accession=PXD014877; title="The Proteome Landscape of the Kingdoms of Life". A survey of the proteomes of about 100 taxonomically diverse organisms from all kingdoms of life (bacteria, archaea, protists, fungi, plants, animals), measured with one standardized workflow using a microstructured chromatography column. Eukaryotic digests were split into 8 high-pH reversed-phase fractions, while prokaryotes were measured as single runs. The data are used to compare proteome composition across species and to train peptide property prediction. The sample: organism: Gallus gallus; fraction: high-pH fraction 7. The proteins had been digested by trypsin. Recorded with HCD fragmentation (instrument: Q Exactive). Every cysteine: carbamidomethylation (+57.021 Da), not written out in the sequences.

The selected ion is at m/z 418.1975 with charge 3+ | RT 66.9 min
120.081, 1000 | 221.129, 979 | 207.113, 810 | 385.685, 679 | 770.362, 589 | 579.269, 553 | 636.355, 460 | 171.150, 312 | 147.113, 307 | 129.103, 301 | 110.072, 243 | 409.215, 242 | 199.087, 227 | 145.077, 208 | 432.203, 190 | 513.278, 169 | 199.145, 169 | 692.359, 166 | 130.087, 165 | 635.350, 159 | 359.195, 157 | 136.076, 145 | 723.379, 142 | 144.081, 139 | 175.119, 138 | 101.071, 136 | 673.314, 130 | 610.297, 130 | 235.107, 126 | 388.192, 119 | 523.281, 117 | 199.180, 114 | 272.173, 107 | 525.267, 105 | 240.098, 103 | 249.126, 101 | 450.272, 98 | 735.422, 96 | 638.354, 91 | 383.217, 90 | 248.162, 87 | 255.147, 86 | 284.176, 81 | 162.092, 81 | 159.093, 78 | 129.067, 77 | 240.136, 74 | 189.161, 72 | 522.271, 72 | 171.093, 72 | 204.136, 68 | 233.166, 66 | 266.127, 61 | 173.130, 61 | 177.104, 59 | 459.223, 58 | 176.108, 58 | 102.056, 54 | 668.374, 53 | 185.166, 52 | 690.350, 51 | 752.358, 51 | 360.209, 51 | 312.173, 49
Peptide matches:
1. TFSFPCHQTK	0.99
Precursor mass error: +0.0 ppm | Bonds covered: 7 of 9 | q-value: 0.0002 | Observed mass: 1251.571 Da | Order not shown by the fragments: T1-F2, H7-Q8
Fragment ions:
120.081 immonium F
221.129 a2
385.685 y6++
770.362 y6
147.113 y1
129.103 y1-H2O
110.072 immonium H
513.278 y4
130.087 y1-NH3
359.195 y3-NH3
101.071 immonium Q
673.314 y5
249.126 b2
248.162 y2
459.223 y7++
752.358 y6-H2O